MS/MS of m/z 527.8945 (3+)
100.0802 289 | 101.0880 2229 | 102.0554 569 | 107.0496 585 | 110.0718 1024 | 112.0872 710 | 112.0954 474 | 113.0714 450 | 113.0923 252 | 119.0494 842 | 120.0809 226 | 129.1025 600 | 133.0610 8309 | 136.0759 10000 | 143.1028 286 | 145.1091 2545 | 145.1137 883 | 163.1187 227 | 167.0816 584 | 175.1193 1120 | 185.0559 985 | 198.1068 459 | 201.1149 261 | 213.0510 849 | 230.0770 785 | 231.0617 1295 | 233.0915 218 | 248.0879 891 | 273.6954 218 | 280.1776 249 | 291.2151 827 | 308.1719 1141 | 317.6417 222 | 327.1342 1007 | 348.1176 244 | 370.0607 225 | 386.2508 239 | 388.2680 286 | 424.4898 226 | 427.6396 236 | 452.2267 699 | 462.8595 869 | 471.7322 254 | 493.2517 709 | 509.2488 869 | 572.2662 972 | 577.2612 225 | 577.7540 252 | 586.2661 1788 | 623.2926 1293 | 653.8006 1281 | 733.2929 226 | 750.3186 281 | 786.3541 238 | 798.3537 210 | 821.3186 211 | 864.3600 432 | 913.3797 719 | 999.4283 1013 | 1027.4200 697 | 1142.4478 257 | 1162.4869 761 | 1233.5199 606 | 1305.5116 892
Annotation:
133.0610  y1 +N
248.0879  y2 +D
308.1719  b1 +[+144.1021]-Y
452.2267  b3 +SG
509.2488  b4 +G
623.2926  b5 +N
786.3541  b6 +Y
471.7322  b7++ +R
586.2661  b9++ +DN
230.0770  y2-H2O
231.0617  y2-NH3
577.2612  b9-H2O++
577.7540  b9-NH3++
280.1776  a1
112.0872  imm. R-NH3
136.0759  imm. Y
145.1091  whole tag
ID: [+144.1021]-YSGGNYRDNYDN
Confidence: near certain
Mods: an iTRAQ 4-plex tag on the N-terminus | Molecular formula: C64[13C]3H92N19[15N]O25 | Measured neutral mass: 1580.662 Da | Order not fixed by the main ion series: S2-G3, D8-N9

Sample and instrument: The sample under study is from Mus musculus. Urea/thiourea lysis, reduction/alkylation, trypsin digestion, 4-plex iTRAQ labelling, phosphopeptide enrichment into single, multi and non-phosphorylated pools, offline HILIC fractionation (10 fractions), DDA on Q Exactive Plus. Recorded for this sample: material: primary astrocytes; extract: singly phosphorylated peptides; fraction: 2. The peptides come from proteins digested with trypsin.